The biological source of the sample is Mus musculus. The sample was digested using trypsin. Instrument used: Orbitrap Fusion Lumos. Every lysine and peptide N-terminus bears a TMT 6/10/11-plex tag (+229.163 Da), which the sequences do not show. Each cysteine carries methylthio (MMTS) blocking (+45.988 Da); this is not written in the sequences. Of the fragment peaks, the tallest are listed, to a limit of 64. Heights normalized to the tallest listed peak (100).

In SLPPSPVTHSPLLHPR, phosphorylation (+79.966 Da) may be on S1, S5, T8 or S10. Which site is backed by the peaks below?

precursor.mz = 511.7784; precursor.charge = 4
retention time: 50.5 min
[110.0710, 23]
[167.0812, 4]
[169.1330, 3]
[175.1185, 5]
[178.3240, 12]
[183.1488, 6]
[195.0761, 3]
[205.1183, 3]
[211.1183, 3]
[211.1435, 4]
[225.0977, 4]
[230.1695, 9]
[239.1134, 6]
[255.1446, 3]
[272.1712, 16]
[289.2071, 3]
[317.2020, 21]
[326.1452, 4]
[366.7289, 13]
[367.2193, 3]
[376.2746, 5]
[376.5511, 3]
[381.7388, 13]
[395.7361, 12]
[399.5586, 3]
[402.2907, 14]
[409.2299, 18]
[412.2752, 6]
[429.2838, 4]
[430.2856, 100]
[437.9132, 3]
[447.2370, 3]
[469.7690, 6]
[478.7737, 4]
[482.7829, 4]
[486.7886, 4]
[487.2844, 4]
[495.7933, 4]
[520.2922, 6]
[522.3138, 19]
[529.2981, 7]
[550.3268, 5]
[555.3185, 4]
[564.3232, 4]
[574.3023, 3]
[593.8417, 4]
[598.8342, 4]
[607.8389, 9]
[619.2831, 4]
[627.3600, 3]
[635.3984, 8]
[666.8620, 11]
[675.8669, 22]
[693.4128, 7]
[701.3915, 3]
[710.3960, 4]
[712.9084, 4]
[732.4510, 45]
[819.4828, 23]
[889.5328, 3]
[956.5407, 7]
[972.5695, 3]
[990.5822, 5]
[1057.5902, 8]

The site turns out to be S5: SLPPS(ph)PVTHSPLLHPR. On the basis of y9^2 at 529.2981, y11^2 at 627.3600 and y9 at 1057.5902, the site that fits is S5, not T8. Ion(s) b1 at 317.2020 and b2 at 430.2856: match for S5, no match for S1. Checked against y7 at 819.4828, y8 at 956.5407 and y9 at 1057.5902: S5 fits, no fit for S10.

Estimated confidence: 0.99
Labelled peaks: {"y1": 175.1185, "y2": 272.1712, "y3": 409.2299, "y3^2": 205.1183, "y4": 522.3138, "y5": 635.3984, "y6": 732.4510, "y6^2": 366.7289, "y7": 819.4828, "y8": 956.5407, "y8^2": 478.7737, "y9": 1057.5902, "y9^2": 529.2981, "y11^2": 627.3600, "b1": 317.2020, "b2": 430.2856, "y2-17": 255.1446, "y8-18^2": 469.7690, "y9-18^2": 520.2922, "y13-98^2": 710.3960, "b2-18": 412.2752, "b5-98": 693.4128, "b7-98": 889.5328, "b8-98": 990.5822, "b9-98^2": 564.3232, "b10-98^2": 607.8389, "b12-98^2": 712.9084, "a1": 289.2071, "a2": 402.2907, "p-98^4": 487.2844, "int LP-28": 183.1488, "int TH-28": 211.1183, "int LP": 211.1435, "int HS": 225.0977, "int TH": 239.1134, "int THS": 326.1452, "immonium H": 110.0710, "whole tag": 230.1695}